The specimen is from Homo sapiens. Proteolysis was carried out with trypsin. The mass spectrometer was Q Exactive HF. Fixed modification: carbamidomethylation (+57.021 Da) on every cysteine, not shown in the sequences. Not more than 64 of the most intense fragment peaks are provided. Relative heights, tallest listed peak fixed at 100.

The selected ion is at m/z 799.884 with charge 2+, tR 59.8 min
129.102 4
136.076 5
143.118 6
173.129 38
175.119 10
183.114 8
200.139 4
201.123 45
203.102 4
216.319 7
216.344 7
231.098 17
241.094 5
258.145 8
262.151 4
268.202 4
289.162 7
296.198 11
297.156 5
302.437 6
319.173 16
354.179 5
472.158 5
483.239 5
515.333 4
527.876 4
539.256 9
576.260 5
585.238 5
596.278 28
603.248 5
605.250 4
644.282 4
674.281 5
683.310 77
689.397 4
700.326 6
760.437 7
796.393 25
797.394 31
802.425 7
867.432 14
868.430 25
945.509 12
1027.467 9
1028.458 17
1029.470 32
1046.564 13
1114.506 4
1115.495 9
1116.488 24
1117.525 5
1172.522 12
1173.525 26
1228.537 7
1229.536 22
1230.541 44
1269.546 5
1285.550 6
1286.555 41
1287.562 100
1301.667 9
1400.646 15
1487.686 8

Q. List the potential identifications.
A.
#1 ISIGGGSCAISGGYGSR (almost certain)

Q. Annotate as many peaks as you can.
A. y7 at 683.31 | b2 at 201.12 | a2 at 173.13 | y6 at 596.28 | y8 at 796.39 | y3 at 319.17 | y9 at 867.43 | b3-H2O at 296.20 | y1 at 175.12 | y10 at 1027.47 | y5 at 539.26 | b2-H2O at 183.11 | int(SIG) at 258.15 | y13 at 1228.54 | y14 at 1285.55 | b13 at 1117.53 | imm. Y at 136.08 | y11 at 1114.51 | y2 at 262.15

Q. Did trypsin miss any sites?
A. The peptide contains none.